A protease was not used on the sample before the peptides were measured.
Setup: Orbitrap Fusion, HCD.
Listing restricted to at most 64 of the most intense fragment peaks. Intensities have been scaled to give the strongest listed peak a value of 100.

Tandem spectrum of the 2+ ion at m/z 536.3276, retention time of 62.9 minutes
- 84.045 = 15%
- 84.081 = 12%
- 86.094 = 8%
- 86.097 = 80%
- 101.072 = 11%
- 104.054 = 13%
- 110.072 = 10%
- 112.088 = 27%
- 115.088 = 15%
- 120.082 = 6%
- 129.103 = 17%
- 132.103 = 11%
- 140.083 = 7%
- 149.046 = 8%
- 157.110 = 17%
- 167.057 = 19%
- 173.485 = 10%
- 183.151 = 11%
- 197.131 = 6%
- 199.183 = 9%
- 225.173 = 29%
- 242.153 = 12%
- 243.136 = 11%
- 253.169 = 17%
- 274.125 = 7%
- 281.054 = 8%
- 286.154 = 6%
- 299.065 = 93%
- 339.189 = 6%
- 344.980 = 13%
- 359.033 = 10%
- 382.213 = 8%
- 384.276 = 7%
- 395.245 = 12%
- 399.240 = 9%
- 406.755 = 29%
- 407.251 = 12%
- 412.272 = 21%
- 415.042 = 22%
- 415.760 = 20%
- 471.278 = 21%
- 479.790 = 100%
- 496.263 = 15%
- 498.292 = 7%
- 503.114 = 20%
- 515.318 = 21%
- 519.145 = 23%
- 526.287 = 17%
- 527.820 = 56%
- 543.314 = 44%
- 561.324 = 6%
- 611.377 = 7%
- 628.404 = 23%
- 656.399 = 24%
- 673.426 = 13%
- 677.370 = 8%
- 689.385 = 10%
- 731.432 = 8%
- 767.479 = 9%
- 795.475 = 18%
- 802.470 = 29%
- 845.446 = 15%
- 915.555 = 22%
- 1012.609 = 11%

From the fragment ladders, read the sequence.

Precursor m/z 536.3276, charge 2+, neutral mass 1070.641 Da.

y ladder, starting at 19.018 for water plus a proton, read from the C-terminus:
y1 132.103: +113.085 = L/I
y(n) 731.432: +599.329 = an unresolved gap
y(n) 802.470: +71.038 = A
y(n) 915.555: +113.085 = L/I
Taking the last y ion from MH+ leaves 156.09 = R

b series (read from the N-terminus; start 1.007, a proton):
b(n) 412.272: +411.265 = an unresolved gap
b(n) 543.314: +131.042 = M
b(n) 656.399: +113.085 = L/I
Last b -> MH+ - H2O (whole peptide): 397.24 = an unresolved gap

Across the two ladders, b 412.272 to the complement of y 731.432: 71.05 = A
Across the two ladders, b 656.399 to the complement of y 132.103: 284.15 = a gap (could be Q + R, in either order)

That gives RLAAML[284.15]L; these steps do not settle the rest. L = Leu or Ile.

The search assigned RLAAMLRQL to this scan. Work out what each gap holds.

284.15: RQ, 284.160 by calculation
The whole peptide comes to 1070.638 Da, against 1070.641 measured.

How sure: high
Assignments: 84.045 imm(Q-17), 86.097 imm(L/I), 101.072 imm(Q), 104.054 imm(M), 112.088 imm(R-17), 132.103 y1, 242.153 y2-18, 243.136 y2-17, 253.169 b2-17, 274.125 AAM internal, 384.276 a4, 395.245 b4-17, 399.240 y3-17, 406.755 b7^2+, 412.272 b4, 515.318 a5, 526.287 b5-17, 527.820 p-17^2+, 543.314 b5, 628.404 a6, 656.399 b6, 731.432 y6, 795.475 b7-17, 802.470 y7, 915.555 y8